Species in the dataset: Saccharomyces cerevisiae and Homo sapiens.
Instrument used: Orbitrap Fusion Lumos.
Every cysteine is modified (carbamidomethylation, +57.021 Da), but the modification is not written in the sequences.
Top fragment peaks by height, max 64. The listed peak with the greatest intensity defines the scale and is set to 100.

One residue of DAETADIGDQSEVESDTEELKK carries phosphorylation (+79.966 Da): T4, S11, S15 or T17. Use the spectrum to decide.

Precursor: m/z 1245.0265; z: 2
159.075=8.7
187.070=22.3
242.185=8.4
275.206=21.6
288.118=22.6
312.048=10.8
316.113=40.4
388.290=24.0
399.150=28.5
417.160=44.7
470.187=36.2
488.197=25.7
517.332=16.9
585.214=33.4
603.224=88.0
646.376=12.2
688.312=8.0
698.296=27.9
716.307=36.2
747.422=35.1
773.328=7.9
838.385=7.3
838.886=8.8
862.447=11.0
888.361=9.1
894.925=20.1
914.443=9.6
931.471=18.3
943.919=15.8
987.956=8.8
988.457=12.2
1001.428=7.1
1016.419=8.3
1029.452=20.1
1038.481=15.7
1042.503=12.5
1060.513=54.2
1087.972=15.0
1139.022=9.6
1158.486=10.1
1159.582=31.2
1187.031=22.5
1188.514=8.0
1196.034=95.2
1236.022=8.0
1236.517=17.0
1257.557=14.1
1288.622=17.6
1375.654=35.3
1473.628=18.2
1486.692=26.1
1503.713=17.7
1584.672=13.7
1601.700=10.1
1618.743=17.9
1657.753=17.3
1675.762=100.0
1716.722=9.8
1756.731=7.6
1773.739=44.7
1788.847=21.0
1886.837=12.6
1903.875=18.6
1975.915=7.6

The modification sits at S15, so the peptide is DAETADIGDQSEVES[+79.9663]DTEELKK. It is S15, and not T17, that fits y6 at 747.422 and y7 at 862.447. The evidence from y8 at 1029.452, y9 at 1158.486 and y10 at 1257.557 fits S15 and not S11. A fit to b4 at 417.160, b6 at 603.224 and y15 at 1773.739 is obtained with S15 and not with T4.

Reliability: confident, 99%
Peak labels:
- 159.075: a2
- 187.070: b2
- 242.185: int. LK
- 275.206: y2
- 288.118: a3
- 316.113: b3
- 388.290: y3
- 399.150: b4-H2O
- 417.160: b4
- 470.187: b5-H2O
- 488.197: b5
- 517.332: y4
- 585.214: b6-H2O
- 603.224: b6
- 646.376: y5
- 688.312: a7
- 698.296: b7-H2O
- 716.307: b7
- 747.422: y6
- 773.328: b8
- 838.385: y15-H3PO4++
- 838.886: y15-H3PO4++ iso1
- 862.447: y7
- 888.361: b9
- 894.925: y16-H3PO4++
- 931.471: y8-H3PO4
- 943.919: y16++
- 987.956: y18-H3PO4++
- 988.457: y18-H3PO4++ iso1
- 1001.428: y17++
- 1016.419: b10
- 1029.452: y8
- 1038.481: y19-H3PO4++
- 1060.513: y9-H3PO4
- 1158.486: y9
- 1159.582: y10-H3PO4
- 1196.034: p-H3PO4++
- 1236.022: p-H2O++
- 1236.517: p-NH3++
- 1257.557: y10
- 1288.622: y11-H3PO4
- 1375.654: y12-H3PO4
- 1473.628: y12
- 1503.713: y13-H3PO4
- 1584.672: y13-NH3
- 1601.700: y13
- 1618.743: y14-H3PO4
- 1675.762: y15-H3PO4
- 1716.722: y14
- 1773.739: y15
- 1788.847: y16-H3PO4
- 1886.837: y16
- 1903.875: y17-H3PO4